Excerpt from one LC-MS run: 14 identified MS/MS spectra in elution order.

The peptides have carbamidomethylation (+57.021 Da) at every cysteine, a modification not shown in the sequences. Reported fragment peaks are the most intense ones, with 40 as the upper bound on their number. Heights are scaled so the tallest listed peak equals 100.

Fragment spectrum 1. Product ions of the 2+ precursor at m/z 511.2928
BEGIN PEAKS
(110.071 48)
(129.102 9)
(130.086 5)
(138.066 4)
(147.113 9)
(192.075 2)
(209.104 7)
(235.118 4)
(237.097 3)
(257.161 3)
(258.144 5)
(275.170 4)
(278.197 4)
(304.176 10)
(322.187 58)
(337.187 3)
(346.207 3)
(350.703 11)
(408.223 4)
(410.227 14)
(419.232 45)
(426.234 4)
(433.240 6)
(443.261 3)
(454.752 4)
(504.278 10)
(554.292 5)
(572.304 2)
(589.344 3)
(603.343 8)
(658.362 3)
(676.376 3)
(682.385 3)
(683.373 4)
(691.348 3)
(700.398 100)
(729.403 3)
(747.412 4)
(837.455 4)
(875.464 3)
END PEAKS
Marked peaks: 110.071 (imm. H) | 129.102 (y1-H2O) | 130.086 (y1-NH3) | 147.113 (y1) | 209.104 (internal-AH) | 235.118 (internal-HP) | 257.161 (y2-H2O) | 258.144 (y2-NH3) | 275.170 (y2) | 304.176 (b3-H2O) | 322.187 (b3) | 346.207 (y3) | 350.703 (y7++) | 410.227 (y8-H2O++) | 426.234 (internal-PVASA) | 433.240 (y4) | 454.752 (y9++) | 504.278 (y5) | 554.292 (internal-PVASAQ) | 589.344 (b6) | 603.343 (y6) | 658.362 (b7-H2O) | 676.376 (b7) | 682.385 (y7-H2O) | 683.373 (y7-NH3) | 700.398 (y7) | 729.403 (b8-H2O) | 747.412 (b8) | 837.455 (y8) | 875.464 (b9)
Top candidate: LAHPVASAQK
Confidence: 99%
Precursor error: -0.6 ppm

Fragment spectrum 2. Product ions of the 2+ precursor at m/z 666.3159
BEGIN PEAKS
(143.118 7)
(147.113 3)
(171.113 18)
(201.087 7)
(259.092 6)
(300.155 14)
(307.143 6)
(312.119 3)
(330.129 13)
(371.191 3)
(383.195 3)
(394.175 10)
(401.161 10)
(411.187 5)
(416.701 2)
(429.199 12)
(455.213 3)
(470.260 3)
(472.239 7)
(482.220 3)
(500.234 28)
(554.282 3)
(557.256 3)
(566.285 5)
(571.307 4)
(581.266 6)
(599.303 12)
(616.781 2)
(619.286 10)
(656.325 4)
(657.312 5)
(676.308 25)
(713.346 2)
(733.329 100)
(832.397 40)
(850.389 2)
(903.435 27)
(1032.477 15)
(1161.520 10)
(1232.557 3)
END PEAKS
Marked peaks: 143.118 (a2) | 147.113 (y1) | 171.113 (b2) | 201.087 (internal-AE) | 259.092 (internal-EE) | 300.155 (b3) | 307.143 (y2) | 312.119 (internal-AEE-H2O) | 330.129 (internal-AEE) | 394.175 (y3) | 411.187 (b4-H2O) | 416.701 (y8++) | 429.199 (b4) | 472.239 (a5) | 482.220 (b5-H2O) | 500.234 (b5) | 571.307 (a6) | 581.266 (y11++) | 599.303 (b6) | 616.781 (y12++) | 619.286 (y5) | 656.325 (b7) | 657.312 (prec-H2O++) | 676.308 (y6) | 713.346 (b8) | 733.329 (y7) | 832.397 (y8) | 903.435 (y9) | 1032.477 (y10) | 1161.520 (y11) | 1232.557 (y12)
Top candidate: VAEEAVGGPQSCK
Confidence: 99%
Precursor error: -1.1 ppm

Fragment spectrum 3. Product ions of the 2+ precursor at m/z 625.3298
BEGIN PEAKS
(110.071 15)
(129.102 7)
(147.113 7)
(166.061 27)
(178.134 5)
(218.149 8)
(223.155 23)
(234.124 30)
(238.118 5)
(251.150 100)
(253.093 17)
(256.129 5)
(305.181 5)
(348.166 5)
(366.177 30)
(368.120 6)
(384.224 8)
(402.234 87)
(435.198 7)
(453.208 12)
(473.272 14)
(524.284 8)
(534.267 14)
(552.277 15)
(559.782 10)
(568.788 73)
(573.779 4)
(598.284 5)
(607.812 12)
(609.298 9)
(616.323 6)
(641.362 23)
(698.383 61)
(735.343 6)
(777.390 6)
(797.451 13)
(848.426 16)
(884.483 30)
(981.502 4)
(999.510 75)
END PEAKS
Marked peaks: 110.071 (imm. H) | 129.102 (y1-H2O) | 147.113 (y1) | 218.149 (y2) | 223.155 (a2) | 238.118 (internal-APS-H2O) | 251.150 (b2) | 253.093 (internal-HD) | 256.129 (internal-APS) | 305.181 (y3) | 348.166 (b3-H2O) | 366.177 (b3) | 384.224 (y4-H2O) | 402.234 (y4) | 435.198 (b4-H2O) | 453.208 (b4) | 473.272 (y5) | 524.284 (a5) | 534.267 (b5-H2O) | 552.277 (b5) | 559.782 (y12-H2O++) | 568.788 (y12++) | 609.298 (b6) | 616.323 (prec-H2O++) | 641.362 (y7) | 698.383 (y8) | 777.390 (b8) | 797.451 (y9) | 848.426 (b9) | 884.483 (y10) | 981.502 (y11-H2O) | 999.510 (y11)
Top candidate: LHDSVGPAAPSAK
Confidence: 99%
Precursor error: -1.0 ppm

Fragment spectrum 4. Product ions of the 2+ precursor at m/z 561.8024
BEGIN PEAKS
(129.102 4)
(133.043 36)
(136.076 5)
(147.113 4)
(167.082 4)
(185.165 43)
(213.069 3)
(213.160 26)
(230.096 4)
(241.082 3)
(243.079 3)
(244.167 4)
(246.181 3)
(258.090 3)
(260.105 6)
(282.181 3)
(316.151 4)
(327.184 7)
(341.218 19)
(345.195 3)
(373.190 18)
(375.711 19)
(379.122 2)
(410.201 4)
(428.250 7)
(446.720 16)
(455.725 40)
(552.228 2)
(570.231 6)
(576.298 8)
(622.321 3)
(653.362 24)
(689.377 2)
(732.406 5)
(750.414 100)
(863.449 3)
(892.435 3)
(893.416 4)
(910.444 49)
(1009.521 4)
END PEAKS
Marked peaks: 129.102 (y1-H2O) | 133.043 (imm. C(cam)) | 147.113 (y1) | 185.165 (a2) | 213.160 (b2) | 230.096 (internal-CP-CO) | 244.167 (y2) | 258.090 (internal-CP) | 260.105 (internal-VC) | 327.184 (y6++) | 341.218 (y3) | 345.195 (a3) | 373.190 (b3) | 375.711 (y7++) | 410.201 (internal-PPQS) | 428.250 (y4) | 446.720 (y8-H2O++) | 455.725 (y8++) | 653.362 (y6) | 732.406 (y7-H2O) | 750.414 (y7) | 892.435 (y8-H2O) | 893.416 (y8-NH3) | 910.444 (y8) | 1009.521 (y9)
Top candidate: IVCPPQSPPK
Confidence: 99%
Precursor error: -0.1 ppm

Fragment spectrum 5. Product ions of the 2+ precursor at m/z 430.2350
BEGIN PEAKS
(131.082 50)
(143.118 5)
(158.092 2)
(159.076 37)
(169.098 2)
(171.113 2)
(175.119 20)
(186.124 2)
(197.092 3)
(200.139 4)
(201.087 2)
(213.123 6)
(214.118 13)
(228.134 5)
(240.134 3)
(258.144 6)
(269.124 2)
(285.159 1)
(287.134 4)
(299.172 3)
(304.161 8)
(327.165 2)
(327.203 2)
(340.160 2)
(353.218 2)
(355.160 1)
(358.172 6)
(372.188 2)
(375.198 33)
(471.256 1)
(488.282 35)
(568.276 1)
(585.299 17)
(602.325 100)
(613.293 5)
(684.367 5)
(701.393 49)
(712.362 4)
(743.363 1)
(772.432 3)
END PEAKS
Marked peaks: 131.082 (a2) | 143.118 (internal-AV-CO) | 158.092 (y1-NH3) | 159.076 (b2) | 171.113 (internal-AV) | 175.119 (y1) | 186.124 (internal-VN-CO) | 200.139 (internal-NL-CO) | 201.087 (internal-AE) | 214.118 (internal-VN) | 228.134 (internal-NL) | 240.134 (b3-H2O) | 258.144 (b3) | 287.134 (y2-NH3) | 299.172 (internal-NLA) | 304.161 (y2) | 327.203 (internal-VNL) | 355.160 (b4-NH3) | 358.172 (y3-NH3) | 372.188 (b4) | 375.198 (y3) | 471.256 (y4-NH3) | 488.282 (y4) | 585.299 (y5-NH3) | 602.325 (y5) | 684.367 (y6-NH3) | 701.393 (y6) | 772.432 (y7)
Top candidate: SAVNLAER
Confidence: 99%
Precursor error: -0.6 ppm

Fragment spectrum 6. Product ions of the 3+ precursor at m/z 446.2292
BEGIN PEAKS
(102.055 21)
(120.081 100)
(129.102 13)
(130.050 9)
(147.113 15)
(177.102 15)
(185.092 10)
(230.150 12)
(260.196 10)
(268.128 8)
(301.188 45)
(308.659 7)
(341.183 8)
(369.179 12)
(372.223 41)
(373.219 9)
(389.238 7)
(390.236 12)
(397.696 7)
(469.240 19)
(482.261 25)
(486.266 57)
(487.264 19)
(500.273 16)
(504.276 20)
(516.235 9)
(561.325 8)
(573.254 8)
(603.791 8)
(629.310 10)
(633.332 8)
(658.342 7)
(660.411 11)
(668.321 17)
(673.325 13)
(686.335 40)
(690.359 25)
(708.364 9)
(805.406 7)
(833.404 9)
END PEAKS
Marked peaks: 102.055 (imm. E) | 120.081 (imm. F) | 129.102 (y1-H2O) | 147.113 (y1) | 185.092 (internal-PS) | 230.150 (y2-H2O) | 301.188 (y3-H2O) | 372.223 (y4-H2O) | 390.236 (y4) | 482.261 (b5-H2O) | 486.266 (y5-H2O) | 500.273 (b5) | 504.276 (y5) | 573.254 (internal-PSTTEG) | 603.791 (y12-NH3++) | 629.310 (b6) | 633.332 (y6-H2O) | 658.342 (a7) | 668.321 (b7-H2O) | 686.335 (b7) | 690.359 (y7-H2O) | 708.364 (y7) | 805.406 (a8) | 833.404 (b8)
Top candidate: IPSTTEGFNAATK
Confidence: 98%
Precursor error: -1.0 ppm

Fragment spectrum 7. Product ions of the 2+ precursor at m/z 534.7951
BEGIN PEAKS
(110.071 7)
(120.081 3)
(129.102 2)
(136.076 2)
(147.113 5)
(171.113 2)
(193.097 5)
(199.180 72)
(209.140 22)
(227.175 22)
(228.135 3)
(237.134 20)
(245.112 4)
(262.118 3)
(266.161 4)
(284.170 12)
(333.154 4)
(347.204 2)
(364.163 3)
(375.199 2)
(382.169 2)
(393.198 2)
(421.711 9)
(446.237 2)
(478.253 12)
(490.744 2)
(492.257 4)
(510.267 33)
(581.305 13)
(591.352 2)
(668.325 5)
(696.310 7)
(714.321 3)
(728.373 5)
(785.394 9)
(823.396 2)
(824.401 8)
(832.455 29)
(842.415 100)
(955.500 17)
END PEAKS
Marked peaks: 110.071 (imm. H) | 120.081 (imm. F) | 129.102 (y1-H2O) | 147.113 (y1) | 171.113 (internal-LG) | 199.180 (a2) | 227.175 (b2) | 228.135 (internal-LGG) | 262.118 (internal-GGF) | 266.161 (y2-H2O) | 284.170 (y2) | 333.154 (internal-GGFA) | 364.163 (internal-PEH) | 393.198 (y7++) | 421.711 (y8++) | 478.253 (y9++) | 492.257 (y4-H2O) | 510.267 (y4) | 581.305 (y5) | 728.373 (y6) | 785.394 (y7) | 824.401 (y8-H2O) | 842.415 (y8) | 955.500 (y9)
Top candidate: ILGGFAPEHK
Confidence: 99%
Precursor error: -0.7 ppm

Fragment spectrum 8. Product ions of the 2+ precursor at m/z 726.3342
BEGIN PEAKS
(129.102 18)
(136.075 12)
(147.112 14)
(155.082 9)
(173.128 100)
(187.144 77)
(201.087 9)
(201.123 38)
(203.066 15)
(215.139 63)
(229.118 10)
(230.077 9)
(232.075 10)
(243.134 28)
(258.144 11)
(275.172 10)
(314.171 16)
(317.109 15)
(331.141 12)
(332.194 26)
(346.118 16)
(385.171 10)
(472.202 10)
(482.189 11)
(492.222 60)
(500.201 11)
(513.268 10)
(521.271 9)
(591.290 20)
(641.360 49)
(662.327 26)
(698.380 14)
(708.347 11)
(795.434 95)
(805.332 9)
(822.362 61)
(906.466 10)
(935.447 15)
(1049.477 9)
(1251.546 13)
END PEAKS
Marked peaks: 129.102 (y1-H2O) | 147.112 (y1) | 173.128 (a2) | 201.123 (b2) | 203.066 (internal-SD) | 230.077 (internal-DN) | 232.075 (internal-CA) | 258.144 (y2-NH3) | 275.172 (y2) | 317.109 (internal-SDN) | 331.141 (internal-CAV) | 332.194 (y3) | 346.118 (internal-CGQ) | 385.171 (b4-H2O) | 492.222 (y4) | 500.201 (b5-NH3) | 591.290 (y5) | 662.327 (y6) | 805.332 (y7-NH3) | 822.362 (y7) | 935.447 (y8) | 1049.477 (y9) | 1251.546 (y11)
Top candidate: SLSDNICAVCGQK
Confidence: 99%
Precursor error: -0.4 ppm

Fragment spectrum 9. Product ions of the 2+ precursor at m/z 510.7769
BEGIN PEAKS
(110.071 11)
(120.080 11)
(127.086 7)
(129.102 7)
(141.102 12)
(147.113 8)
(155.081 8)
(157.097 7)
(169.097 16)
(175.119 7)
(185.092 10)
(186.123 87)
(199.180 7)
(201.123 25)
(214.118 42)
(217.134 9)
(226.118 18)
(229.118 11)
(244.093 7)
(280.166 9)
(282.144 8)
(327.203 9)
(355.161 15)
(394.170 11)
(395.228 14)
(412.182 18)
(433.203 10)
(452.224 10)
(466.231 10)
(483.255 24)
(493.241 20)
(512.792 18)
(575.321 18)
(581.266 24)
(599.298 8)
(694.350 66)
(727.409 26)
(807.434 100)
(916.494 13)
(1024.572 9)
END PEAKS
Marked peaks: 175.119 (y1) | 186.123 (a2) | 214.118 (b2) | 244.093 (internal-EN) | 327.203 (b3) | 452.224 (y3) | 581.266 (y4) | 694.350 (y5) | 807.434 (y6)
Top candidate: NVILENYR
Confidence: 99%
Precursor error: -0.7 ppm

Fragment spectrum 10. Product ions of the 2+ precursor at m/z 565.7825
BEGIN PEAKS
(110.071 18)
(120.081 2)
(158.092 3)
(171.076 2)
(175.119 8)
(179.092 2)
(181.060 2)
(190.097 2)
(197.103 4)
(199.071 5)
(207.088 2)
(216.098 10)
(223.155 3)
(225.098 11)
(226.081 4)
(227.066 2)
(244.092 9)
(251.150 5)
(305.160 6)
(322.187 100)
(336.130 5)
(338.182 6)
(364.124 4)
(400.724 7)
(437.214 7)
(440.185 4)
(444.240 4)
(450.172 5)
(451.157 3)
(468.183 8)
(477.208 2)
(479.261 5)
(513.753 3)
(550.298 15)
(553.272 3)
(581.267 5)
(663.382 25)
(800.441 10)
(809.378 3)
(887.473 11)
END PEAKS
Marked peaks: 110.071 (imm. H) | 120.081 (imm. F) | 158.092 (y1-NH3) | 175.119 (y1) | 197.103 (internal-SH-CO) | 207.088 (internal-SH-H2O) | 216.098 (a2) | 223.155 (internal-HL-CO) | 225.098 (internal-SH) | 226.081 (b2-H2O) | 227.066 (b2-NH3) | 244.092 (b2) | 251.150 (internal-HL) | 305.160 (y2-NH3) | 322.187 (y2) | 338.182 (internal-SHL) | 400.724 (y6++) | 437.214 (y3) | 440.185 (a4) | 444.240 (y7++) | 450.172 (b4-H2O) | 451.157 (b4-NH3) | 468.183 (b4) | 479.261 (internal-HLID) | 550.298 (y4) | 553.272 (a5) | 581.267 (b5) | 663.382 (y5) | 800.441 (y6) | 809.378 (b7) | 887.473 (y7)
Top candidate: NESHLIDFR
Confidence: 99%
Precursor error: -1.0 ppm

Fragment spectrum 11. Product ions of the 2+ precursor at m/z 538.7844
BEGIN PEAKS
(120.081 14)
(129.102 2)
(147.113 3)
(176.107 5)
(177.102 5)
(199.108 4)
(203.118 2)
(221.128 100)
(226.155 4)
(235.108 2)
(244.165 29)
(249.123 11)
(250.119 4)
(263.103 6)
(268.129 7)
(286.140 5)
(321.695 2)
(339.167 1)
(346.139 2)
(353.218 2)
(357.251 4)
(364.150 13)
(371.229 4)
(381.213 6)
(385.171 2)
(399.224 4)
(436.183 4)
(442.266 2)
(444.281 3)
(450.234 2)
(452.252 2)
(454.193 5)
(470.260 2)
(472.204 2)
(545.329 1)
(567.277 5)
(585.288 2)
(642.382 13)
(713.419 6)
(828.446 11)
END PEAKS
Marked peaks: 120.081 (imm. F) | 129.102 (y1-H2O) | 147.113 (y1) | 199.108 (internal-PT) | 221.128 (a2) | 226.155 (y2-H2O) | 235.108 (internal-FD-CO) | 244.165 (y2) | 249.123 (b2) | 263.103 (internal-FD) | 268.129 (internal-PTS-H2O) | 286.140 (internal-PTS) | 321.695 (y6++) | 346.139 (b3-H2O) | 357.251 (y3) | 364.150 (b3) | 385.171 (internal-DAPT) | 399.224 (internal-PTSL) | 444.281 (y4) | 545.329 (y5) | 642.382 (y6) | 713.419 (y7) | 828.446 (y8)
Top candidate: TFDAPTSLPK
Confidence: 99%
Precursor error: -0.7 ppm

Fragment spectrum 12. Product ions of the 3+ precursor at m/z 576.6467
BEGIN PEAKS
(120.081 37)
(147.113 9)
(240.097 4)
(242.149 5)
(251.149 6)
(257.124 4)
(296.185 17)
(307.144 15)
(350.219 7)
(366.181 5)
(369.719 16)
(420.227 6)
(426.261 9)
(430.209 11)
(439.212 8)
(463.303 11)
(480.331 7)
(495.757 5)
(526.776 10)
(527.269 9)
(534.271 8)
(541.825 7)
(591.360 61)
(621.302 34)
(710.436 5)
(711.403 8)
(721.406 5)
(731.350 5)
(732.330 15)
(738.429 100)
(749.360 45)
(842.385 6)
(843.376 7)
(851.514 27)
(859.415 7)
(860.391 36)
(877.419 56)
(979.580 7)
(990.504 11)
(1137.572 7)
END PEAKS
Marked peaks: 120.081 (imm. F) | 147.113 (y1) | 242.149 (internal-LQ) | 251.149 (b2) | 257.124 (internal-QQ) | 296.185 (b5++) | 307.144 (y2) | 350.219 (b3) | 366.181 (y6-H2O++) | 369.719 (b6++) | 420.227 (y3) | 426.261 (b7++) | 430.209 (y7-H2O++) | 439.212 (y7++) | 463.303 (b4) | 495.757 (y8++) | 534.271 (y4) | 591.360 (b5) | 621.302 (y5) | 710.436 (a6) | 711.403 (b12++) | 721.406 (b6-NH3) | 731.350 (y6-H2O) | 732.330 (y6-NH3) | 738.429 (b6) | 749.360 (y6) | 851.514 (b7) | 859.415 (y7-H2O) | 860.391 (y7-NH3) | 877.419 (y7) | 979.580 (b8) | 990.504 (y8) | 1137.572 (y9)
Top candidate: HLVLQFLQQSNLCK
Confidence: 99%
Precursor error: -0.3 ppm

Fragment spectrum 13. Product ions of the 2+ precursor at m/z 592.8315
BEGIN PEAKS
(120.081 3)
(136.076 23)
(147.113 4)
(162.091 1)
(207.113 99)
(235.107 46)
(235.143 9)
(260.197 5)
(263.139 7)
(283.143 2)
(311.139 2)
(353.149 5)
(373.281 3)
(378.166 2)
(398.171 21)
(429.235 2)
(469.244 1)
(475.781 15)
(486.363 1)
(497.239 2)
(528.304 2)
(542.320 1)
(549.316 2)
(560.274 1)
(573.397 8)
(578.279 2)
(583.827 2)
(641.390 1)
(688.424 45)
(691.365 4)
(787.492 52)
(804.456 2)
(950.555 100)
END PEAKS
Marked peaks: 120.081 (imm. F) | 136.076 (imm. Y) | 147.113 (y1) | 207.113 (a2) | 235.107 (b2) | 235.143 (internal-YV-CO) | 260.197 (y2) | 263.139 (internal-YV) | 283.143 (internal-FY-CO) | 311.139 (internal-FY) | 373.281 (y3) | 378.166 (internal-YVD) | 398.171 (b3) | 429.235 (internal-DSLI) | 469.244 (a4) | 475.781 (y8++) | 486.363 (y4) | 497.239 (b4) | 549.316 (y9++) | 573.397 (y5) | 583.827 (prec-H2O++) | 688.424 (y6) | 787.492 (y7) | 950.555 (y8)
Top candidate: SFYVDSLIIK
Confidence: 99%
Precursor error: -0.4 ppm

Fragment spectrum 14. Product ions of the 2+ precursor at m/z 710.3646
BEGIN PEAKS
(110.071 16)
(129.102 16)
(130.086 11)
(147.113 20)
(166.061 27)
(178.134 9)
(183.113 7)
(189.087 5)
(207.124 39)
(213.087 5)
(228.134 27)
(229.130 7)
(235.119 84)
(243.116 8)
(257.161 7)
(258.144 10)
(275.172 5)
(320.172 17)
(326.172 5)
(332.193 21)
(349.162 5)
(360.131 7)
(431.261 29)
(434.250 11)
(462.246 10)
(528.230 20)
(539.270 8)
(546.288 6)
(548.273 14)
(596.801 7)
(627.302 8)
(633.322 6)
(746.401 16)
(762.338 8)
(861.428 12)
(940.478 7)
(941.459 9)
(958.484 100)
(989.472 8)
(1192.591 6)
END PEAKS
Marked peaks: 110.071 (imm. H) | 129.102 (y1-H2O) | 130.086 (y1-NH3) | 147.113 (y1) | 207.124 (internal-PH-CO) | 213.087 (internal-PD) | 228.134 (b2) | 235.119 (internal-PH) | 257.161 (y2-H2O) | 258.144 (y2-NH3) | 275.172 (y2) | 326.172 (internal-PDL) | 332.193 (y3) | 349.162 (internal-NPH) | 431.261 (y4) | 434.250 (a4) | 462.246 (b4) | 528.230 (internal-PDLSD) | 539.270 (y10-H2O++) | 546.288 (y5) | 548.273 (y10++) | 596.801 (y11++) | 627.302 (internal-PDLSDV) | 633.322 (y6) | 746.401 (y7) | 861.428 (y8) | 940.478 (y9-H2O) | 941.459 (y9-NH3) | 958.484 (y9) | 989.472 (b9) | 1192.591 (y11)
Top candidate: LNPHPDLSDVGQK
Confidence: 99%
Precursor error: -0.5 ppm

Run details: Recorded for this sample: run type: standard. Fragmentation technique: HCD. The peptides are synthetic standards.